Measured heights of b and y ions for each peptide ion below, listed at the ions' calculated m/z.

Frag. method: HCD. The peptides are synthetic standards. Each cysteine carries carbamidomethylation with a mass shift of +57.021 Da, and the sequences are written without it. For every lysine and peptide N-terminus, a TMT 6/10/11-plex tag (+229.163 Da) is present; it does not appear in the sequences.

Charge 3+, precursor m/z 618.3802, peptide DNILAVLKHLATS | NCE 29
207.098/7 y2
459.240/3 b2
499.813/5 y7++
528.278/20 y5
549.348/14 y8++
572.324/17 b3
663.431/100 b8++
685.408/8 b4
731.961/27 b9++
756.445/22 b5
788.503/6 b10++
855.514/14 b6
885.536/10 y6
998.620/8 y7
1097.688/3 y8

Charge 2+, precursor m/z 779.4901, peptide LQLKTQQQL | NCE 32
260.160/4 y2
343.254/33 b1
388.219/4 y3
471.313/35 b2
516.278/1 y4
521.855/14 b5++
584.397/12 b3
585.884/38 b6++
617.325/2 y5
649.913/77 b7++
713.943/100 b8++
941.655/7 b4
974.583/11 y6
1042.703/3 b5
1087.667/9 y7
1170.761/6 b6
1215.726/15 y8
1298.820/3 b7

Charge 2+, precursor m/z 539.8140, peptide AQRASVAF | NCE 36
166.086/78 y1
237.123/55 y2
301.207/20 b1
328.706/11 b4++
336.192/1 y3
372.222/66 b5++
421.756/65 b6++
429.266/21 b2
457.274/100 b7++
585.367/4 b3
650.362/5 y6
656.404/2 b4
743.436/9 b5
778.421/12 y7
842.505/10 b6
913.542/7 b7

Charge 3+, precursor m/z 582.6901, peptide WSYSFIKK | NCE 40
367.270/9 y2++
376.276/100 y1
416.250/59 b1
423.812/16 y3++
497.347/14 y4++
503.282/41 b2
540.863/29 y5++
622.394/28 y6++
665.910/81 y7++
685.897/15 b7++
733.534/31 y2
753.377/43 b4
846.618/14 y3
900.445/40 b5
993.686/15 y4
1013.529/29 b6
1080.718/21 y5
1243.781/6 y6
1330.813/12 y7

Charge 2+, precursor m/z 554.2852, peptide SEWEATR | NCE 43
175.119/100 y1
276.167/10 y2
317.202/21 b1
347.204/51 y3
446.245/73 b2
476.246/8 y4
632.324/56 b3
662.326/32 y5
761.367/72 b4
791.368/9 y6
832.404/24 b5